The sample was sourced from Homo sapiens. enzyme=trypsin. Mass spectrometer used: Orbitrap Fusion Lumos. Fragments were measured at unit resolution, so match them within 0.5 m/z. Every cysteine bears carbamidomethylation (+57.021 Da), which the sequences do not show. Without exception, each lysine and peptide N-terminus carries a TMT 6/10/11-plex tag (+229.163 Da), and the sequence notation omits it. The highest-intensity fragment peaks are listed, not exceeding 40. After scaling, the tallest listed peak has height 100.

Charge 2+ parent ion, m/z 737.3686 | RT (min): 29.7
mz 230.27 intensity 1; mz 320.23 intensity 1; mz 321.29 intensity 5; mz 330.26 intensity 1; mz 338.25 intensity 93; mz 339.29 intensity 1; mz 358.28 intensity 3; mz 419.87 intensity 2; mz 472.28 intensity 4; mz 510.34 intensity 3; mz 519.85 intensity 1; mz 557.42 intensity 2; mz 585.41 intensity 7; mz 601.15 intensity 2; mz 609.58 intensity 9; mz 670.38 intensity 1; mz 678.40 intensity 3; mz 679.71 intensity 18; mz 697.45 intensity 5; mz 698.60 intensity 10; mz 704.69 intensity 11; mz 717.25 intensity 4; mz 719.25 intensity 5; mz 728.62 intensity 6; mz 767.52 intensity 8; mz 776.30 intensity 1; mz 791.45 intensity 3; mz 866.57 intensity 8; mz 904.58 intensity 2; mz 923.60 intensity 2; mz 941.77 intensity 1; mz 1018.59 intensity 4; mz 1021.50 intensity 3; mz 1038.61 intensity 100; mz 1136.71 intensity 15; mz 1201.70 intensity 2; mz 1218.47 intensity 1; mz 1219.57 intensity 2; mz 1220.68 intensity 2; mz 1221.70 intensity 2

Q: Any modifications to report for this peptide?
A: Yes, this peptide has phosphorylation on S5.

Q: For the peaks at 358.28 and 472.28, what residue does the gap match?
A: Peak-to-peak difference 114.00; matches asparagine (N), residue mass 114.04.

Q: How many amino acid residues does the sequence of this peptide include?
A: 10 residues.

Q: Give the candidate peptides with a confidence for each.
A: QNLLS(ph)VGDYR (very strong, 99%)

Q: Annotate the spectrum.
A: y(2)-NH3 = 321.29 | y(2) = 338.25 | b(1) = 358.28 | b(2) = 472.28 | y(4) = 510.34 | a(3) = 557.42 | b(3) = 585.41 | y(5) = 609.58 | y(6)-H3PO4 = 678.40 | b(4) = 698.60 | prec-H2O++ = 728.62 | b(5)-H3PO4 = 767.52 | y(7)-H3PO4 = 791.45 | b(6)-H3PO4 = 866.57 | y(8)-H3PO4 = 904.58 | b(7)-H3PO4 = 923.60 | y(9)-H3PO4 = 1018.59 | b(7) = 1021.50 | b(8)-H3PO4 = 1038.61 | b(8) = 1136.71 | b(9)-H3PO4 = 1201.70

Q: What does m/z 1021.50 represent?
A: m/z 1021.50, ion b(7), the first 7 residues (QNLLSVG), charge 1+.